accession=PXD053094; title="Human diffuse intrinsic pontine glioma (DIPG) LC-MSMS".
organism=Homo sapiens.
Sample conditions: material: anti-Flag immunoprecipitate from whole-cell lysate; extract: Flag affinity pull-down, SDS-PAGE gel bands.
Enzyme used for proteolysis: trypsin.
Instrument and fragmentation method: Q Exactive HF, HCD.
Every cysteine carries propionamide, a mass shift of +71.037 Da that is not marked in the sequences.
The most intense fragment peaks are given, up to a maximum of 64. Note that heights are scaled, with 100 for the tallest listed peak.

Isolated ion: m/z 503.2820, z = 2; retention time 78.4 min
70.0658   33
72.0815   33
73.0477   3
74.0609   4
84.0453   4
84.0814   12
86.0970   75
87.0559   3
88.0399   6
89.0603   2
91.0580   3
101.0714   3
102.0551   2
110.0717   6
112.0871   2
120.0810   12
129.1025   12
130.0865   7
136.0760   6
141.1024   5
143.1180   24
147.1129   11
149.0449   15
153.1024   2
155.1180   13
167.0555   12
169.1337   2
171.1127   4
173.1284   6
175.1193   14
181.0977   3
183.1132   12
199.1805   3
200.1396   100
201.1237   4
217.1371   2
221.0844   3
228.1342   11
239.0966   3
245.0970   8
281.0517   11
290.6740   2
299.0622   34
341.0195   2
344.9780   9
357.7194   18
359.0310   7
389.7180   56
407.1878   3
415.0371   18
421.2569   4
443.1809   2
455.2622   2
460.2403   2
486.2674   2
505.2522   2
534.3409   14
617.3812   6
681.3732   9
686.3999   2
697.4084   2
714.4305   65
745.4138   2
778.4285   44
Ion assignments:
| m/z | ion |
|---|---|
| 175.1193 | y1 |
| 421.2569 | y3 |
| 534.3409 | y4 |
| 681.3732 | y5 |
| 778.4285 | y6 |
| 389.7180 | y6(2+) |
| 228.1342 | b2 |
| 617.3812 | y5-64 |
| 714.4305 | y6-64 |
| 357.7194 | y6-64(2+) |
| 87.0559 | a1 |
| 200.1396 | a2 |
| 245.0970 | int PM[Oxidation] |
| 505.2522 | int PM[Oxidation]LF |
| 70.0658 | imm P |
| 72.0815 | imm V |
| 86.0970 | imm L/I |
| 112.0871 | imm R-17 |
| 120.0810 | imm F |
Putative peptide: NIPM[Oxidation]LFVR, 99%
PTMs: oxidation on M4
Explained intensity: 63%
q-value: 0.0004
From protein: U6 snRNA-associated Sm-like protein LSm3 (LSM3, P62310)
Residues: 81-88
Protein's organism: Homo sapiens